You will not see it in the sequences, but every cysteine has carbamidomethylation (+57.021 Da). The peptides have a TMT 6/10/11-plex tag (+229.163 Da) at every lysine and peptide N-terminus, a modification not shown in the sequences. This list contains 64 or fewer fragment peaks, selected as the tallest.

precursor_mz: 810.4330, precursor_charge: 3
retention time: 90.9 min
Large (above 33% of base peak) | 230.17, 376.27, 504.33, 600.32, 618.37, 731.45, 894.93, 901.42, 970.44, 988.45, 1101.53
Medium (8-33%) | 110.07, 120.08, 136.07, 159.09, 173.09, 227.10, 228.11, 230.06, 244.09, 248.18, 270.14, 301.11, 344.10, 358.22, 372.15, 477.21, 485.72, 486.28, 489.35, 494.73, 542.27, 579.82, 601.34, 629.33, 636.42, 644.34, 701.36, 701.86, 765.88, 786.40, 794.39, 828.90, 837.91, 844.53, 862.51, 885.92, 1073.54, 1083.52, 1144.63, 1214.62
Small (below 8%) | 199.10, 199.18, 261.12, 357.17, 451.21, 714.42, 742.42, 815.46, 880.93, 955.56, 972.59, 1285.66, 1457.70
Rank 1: QQNWDSLIAGDQLINQK [secure]
Modified residues: only the fixed ones
Calculated monoisotopic mass: 2428.3116 Da
Mass error: -14.2 ppm
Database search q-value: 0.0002
Protein match: Synaptojanin-1 (Synj1, Q8CHC4)
Protein positions: 748-764
Protein's organism: Mus musculus
Residues whose order the peaks leave open: G10-D11
Fragment ions: 159.09 immonium W; 230.17 cleaved tag; 244.09 internal DQ; 301.11 internal GDQ; 357.17 internal DQL; 358.22 b1; 372.15 internal AGDQ; 376.27 y1; 486.28 b2; 504.33 y2; 600.32 b3; 601.34 y3-NH3; 618.37 y3; 714.42 y4-NH3; 731.45 y4; 786.40 b4; 844.53 y5; 901.42 b5; 955.56 y6-NH3; 970.44 b6-H2O; 972.59 y6; 988.45 b6; 1073.54 a7; 1083.52 b7-H2O; 1101.53 b7; 1144.63 y8; 1214.62 b8; 1285.66 b9; 1457.70 b11

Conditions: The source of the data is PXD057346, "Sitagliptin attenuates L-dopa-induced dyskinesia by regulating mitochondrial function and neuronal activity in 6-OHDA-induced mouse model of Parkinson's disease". Species of origin: Mus musculus. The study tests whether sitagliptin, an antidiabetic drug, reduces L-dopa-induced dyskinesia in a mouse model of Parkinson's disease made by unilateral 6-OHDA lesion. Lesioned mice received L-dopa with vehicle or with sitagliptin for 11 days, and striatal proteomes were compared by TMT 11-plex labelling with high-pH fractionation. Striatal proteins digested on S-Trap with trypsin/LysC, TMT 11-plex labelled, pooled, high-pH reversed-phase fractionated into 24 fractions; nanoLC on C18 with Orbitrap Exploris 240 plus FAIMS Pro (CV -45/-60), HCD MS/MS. Proteins were cut into peptides with trypsin. Precursors were fragmented using HCD; instrument: Orbitrap Exploris 240.